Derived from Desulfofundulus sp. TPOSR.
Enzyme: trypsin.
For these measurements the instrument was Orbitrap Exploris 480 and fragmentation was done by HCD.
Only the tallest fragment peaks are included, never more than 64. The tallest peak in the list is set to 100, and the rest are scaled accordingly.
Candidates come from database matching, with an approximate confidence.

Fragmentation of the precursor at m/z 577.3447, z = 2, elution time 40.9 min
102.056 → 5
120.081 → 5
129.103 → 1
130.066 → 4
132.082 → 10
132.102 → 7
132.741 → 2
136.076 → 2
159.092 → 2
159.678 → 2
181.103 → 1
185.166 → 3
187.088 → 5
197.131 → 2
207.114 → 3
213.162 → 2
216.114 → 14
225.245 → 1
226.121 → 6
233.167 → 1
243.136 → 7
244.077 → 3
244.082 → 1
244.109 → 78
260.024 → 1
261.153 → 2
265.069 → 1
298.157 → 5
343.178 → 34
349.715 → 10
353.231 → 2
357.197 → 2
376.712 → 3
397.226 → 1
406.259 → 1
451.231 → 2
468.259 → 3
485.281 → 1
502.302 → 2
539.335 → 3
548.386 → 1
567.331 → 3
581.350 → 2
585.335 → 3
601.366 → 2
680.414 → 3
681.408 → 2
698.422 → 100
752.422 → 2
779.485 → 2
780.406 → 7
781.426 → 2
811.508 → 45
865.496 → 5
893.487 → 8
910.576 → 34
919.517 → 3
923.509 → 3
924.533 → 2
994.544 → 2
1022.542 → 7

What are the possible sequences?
{"GWVLPVRDVL": 0.99}

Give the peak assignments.
y6 at 698.42, b2 at 244.11, y7 at 811.51, b3 at 343.18, y8 at 910.58, a2 at 216.11, y6 2+ at 349.72, y1 at 132.10, b8 at 923.51, y6-H2O at 680.41, int. PVRDV at 567.33, int. PVRD at 468.26, y4 at 502.30, int. PV at 197.13, y2-H2O at 213.16, immonium W at 159.09, int. PVR at 353.23, y5 at 601.37, y7 2+ at 406.26

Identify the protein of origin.
Formate--tetrahydrofolate ligase (fhs, A0A1M6DXT7, Desulfofundulus thermosubterraneus), residues 534 to 543.

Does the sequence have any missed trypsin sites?
It contains 1, located after R7.